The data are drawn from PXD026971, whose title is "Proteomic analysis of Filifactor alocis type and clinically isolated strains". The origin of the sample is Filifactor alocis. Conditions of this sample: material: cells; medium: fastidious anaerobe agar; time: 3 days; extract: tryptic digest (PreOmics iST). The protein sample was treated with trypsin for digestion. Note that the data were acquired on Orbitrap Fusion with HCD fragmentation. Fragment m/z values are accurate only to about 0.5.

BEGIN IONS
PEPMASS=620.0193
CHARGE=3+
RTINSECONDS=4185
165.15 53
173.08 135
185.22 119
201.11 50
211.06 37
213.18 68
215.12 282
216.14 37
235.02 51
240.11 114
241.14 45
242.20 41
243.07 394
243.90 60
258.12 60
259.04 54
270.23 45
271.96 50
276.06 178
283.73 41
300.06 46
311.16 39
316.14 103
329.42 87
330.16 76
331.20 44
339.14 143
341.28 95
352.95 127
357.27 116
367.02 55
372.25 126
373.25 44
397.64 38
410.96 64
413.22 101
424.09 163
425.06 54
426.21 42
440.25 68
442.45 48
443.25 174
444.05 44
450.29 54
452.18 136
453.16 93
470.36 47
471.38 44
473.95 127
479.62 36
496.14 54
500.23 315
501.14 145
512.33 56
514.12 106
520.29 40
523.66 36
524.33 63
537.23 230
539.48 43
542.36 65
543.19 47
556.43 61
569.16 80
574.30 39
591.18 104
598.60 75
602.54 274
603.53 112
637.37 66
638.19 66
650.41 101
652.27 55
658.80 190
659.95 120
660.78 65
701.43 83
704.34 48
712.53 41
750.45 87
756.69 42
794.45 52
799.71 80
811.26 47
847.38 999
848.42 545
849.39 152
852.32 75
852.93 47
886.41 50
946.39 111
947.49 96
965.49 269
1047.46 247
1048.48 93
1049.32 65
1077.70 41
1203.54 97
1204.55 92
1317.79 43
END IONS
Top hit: LEEAVLGVTVPLHPGAQK
Assignment confidence: near certain, 99%
PTMs: none
Molecular formula: C84H140N22O25
Theoretical neutral mass: 1857.0360 Da
Mass error: +0.0 ppm
Bond coverage: 11 of 17
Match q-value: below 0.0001
From protein: TRAP transporter solute receptor, TAXI family (HMPREF0389_00704, D6GPT1)
Location: 312-329
Species: Filifactor alocis
Precursor neutral mass: 1857.036 Da
Stretches of unproven order: L1-E2, L12-H13, P14-K18
Ions assigned: y5 (500.23) | y7 (750.45) | y8 (847.38) | y9 (946.39) | y9++ (473.95) | y9+++ (316.14) | y10 (1047.46) | y12 (1203.54) | y13++ (658.80) | b2 (243.07) | b3 (372.25) | b4 (443.25) | b5 (542.36) | b7 (712.53) | b8 (811.26) | y2-NH3 (258.12) | a2 (215.12) | y12++ or b12-H2O++ (602.54) | b3 iso1 (373.25) | y8 iso1 (848.42) | y10 iso1 (1048.48) | y12 iso1 (1204.55)